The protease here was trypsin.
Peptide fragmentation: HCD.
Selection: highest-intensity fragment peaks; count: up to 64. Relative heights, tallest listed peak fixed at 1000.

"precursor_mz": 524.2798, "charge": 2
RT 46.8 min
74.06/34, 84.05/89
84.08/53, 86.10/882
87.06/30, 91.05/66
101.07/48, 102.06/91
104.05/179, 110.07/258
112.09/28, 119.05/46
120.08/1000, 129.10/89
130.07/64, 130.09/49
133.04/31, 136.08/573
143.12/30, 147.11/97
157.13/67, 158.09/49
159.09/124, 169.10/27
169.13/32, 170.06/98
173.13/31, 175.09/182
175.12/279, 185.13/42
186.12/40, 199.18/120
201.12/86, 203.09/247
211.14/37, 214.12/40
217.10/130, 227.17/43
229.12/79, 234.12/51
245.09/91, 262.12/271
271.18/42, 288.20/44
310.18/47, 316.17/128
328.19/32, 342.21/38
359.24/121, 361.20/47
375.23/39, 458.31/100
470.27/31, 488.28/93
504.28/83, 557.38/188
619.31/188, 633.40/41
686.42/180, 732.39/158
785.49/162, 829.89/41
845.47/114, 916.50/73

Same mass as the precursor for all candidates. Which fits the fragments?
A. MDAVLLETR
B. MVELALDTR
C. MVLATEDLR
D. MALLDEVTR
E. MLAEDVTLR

D
Matched fragment ions of the b and y series: 2 for A, 3 for B, 3 for C, 9 for D and 5 for E.

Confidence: high, 99%
Matched peaks:
mz,ion
175.12,y1
375.23,y3
504.28,y4
619.31,y5
732.39,y6
845.47,y7
916.50,y8
203.09,b2
316.17,b3
158.09,y1-NH3
175.09,a2
74.06,imm(T)
84.05,imm(E-H2O)
86.10,imm(L/I)
102.06,imm(E)
104.05,imm(M)
112.09,imm(R-NH3)